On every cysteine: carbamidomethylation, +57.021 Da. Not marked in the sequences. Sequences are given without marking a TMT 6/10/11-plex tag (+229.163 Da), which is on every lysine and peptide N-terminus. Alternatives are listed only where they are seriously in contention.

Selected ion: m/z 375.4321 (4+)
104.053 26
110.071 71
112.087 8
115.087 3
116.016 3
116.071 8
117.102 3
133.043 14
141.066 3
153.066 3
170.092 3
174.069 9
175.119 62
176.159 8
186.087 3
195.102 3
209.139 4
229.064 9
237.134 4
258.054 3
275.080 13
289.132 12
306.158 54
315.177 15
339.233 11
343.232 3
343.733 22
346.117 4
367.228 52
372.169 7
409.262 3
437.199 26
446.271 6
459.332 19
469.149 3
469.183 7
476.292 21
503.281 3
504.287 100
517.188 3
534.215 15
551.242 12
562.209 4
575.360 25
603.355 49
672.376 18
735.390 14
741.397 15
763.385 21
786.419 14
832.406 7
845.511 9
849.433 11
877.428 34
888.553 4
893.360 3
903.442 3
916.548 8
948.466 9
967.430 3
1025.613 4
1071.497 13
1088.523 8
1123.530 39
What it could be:
- HHVCNANMMR: 0.99
Chemical formula: C57[13C]4H100N21[15N]O16S3
Theoretical neutral mass: 1497.6954 Da
Error: +2.6 ppm
Bonds covered: 9 of 9
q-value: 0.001
From protein: deoxyhypusine synthase (NEMVEDRAFT_v1g172583, A7SNR4)
Residues: 288-297
Peak identities: immonium M = 104.053, immonium H = 110.071, immonium R-17 = 112.087, immonium C(cam) = 133.043, y1 = 175.119, int. NA = 186.087, int. HV-28 = 209.139, int. HV = 237.134, int. CN = 275.080, y2-17 = 289.132, y2 = 306.158, a1 = 339.233, int. CNA = 346.117, b1 = 367.228, y3 = 437.199, a2 = 476.292, b2 = 504.287, y4-17 = 534.215, y4 = 551.242, a3 = 575.360, b3 = 603.355, a4 = 735.390, b4 = 763.385, a5 = 849.433, b5 = 877.428, b6 = 948.466

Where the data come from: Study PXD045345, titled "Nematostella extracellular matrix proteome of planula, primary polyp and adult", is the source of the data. The sample was taken from Nematostella vectensis. Experimental condition: material: decellularized mesoglea (extracellular matrix). The enzyme used for digestion was trypsin. Spectra were acquired on Q Exactive.